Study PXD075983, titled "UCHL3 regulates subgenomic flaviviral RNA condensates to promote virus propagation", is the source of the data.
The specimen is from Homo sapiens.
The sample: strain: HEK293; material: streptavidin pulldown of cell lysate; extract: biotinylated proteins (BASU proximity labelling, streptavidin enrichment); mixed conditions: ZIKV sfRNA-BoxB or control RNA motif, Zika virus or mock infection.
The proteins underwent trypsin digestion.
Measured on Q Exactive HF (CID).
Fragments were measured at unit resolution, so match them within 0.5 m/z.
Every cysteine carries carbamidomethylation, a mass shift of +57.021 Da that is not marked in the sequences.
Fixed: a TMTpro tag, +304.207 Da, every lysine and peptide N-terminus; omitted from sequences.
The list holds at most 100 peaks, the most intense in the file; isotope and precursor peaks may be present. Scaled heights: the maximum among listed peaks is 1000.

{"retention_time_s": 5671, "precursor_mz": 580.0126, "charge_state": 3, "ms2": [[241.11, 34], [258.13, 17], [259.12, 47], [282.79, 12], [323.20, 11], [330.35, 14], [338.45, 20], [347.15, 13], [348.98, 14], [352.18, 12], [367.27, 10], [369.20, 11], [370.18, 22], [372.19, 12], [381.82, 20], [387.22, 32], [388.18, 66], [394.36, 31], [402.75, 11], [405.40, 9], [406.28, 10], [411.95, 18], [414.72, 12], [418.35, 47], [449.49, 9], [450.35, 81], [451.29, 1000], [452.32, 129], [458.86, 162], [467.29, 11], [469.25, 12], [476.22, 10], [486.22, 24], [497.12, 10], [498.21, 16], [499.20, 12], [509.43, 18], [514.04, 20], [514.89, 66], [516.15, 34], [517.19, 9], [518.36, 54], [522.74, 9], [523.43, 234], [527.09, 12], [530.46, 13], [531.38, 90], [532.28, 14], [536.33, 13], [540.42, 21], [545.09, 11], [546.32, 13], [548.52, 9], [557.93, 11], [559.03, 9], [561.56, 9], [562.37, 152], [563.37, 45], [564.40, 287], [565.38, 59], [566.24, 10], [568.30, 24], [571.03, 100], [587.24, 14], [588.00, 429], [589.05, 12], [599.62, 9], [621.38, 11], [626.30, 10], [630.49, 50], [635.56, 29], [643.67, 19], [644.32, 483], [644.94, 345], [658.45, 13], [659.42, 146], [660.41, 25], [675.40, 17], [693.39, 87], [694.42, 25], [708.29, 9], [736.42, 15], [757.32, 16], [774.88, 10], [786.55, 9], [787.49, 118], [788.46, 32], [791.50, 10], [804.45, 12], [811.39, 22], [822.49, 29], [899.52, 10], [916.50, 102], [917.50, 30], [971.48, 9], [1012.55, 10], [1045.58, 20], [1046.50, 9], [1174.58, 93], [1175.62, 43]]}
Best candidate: LLQQEEEIK (0.99)
Modified residues: only the fixed ones; Molecular formula: C65[13C]14H134N14[15N]4O24; Monoisotopic mass: 1737.0169 Da; Mass error: -0.6 ppm; Share of listed intensity explained: 66%; Backbone bonds with an ion: 8 of 8; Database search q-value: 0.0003; From protein: Arginine--tRNA ligase, cytoplasmic (RARS1, P54136); Protein's organism: Homo sapiens; Precursor neutral mass: 1737.016 Da; Order taken from the database: none
Ion assignments: 394.36 = b4++ | 418.35 = b1+ | 451.29 = y1+ | 452.32 = y1+ isotope | 458.86 = b5++ | 523.43 = b6++ | 531.38 = b2+ | 532.28 = b2+ isotope | 540.42 = y6++ | 564.40 = y2+ | 565.38 = y2+ isotope | 588.00 = b7++ | 644.32 = b8++ | 659.42 = b3+ | 660.41 = b3+ isotope | 693.39 = y3+ | 694.42 = y3+ isotope | 787.49 = b4+ | 788.46 = b4+ isotope | 822.49 = y4+ | 916.50 = b5+ | 917.50 = b5+ isotope | 1174.58 = b7+ | 1175.62 = b7+ isotope